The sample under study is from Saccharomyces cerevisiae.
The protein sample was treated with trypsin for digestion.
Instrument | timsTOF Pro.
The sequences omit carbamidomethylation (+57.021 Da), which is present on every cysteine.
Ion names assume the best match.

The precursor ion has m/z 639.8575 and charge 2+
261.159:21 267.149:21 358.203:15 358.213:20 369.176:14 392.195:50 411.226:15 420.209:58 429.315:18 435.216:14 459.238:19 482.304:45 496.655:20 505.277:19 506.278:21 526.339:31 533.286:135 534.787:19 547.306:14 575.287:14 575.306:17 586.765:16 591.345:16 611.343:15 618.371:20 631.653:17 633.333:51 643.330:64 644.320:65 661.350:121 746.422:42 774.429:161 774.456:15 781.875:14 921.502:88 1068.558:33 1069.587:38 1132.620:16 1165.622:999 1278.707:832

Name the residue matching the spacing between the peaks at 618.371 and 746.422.
The residue matching the gap of 128.051 is glutamine (Q), residue mass 128.059.

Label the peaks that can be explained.
420.209 [y4], 533.286 [y5], 267.149 [y5++], 661.350 [y6], 774.429 [y7], 921.502 [y8], 1068.558 [y9], 534.787 [y9++], 1165.622 [y10], 358.213 [b3], 505.277 [b4], 618.371 [b5], 746.422 [b6], 1132.620 [b10], 643.330 [y6-H2O], 644.320 [y6-NH3], 1278.707 [precursor], 261.159 [int FL], 392.195 [int PFF]

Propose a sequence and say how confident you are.
LPFFLQLSGEK, 99%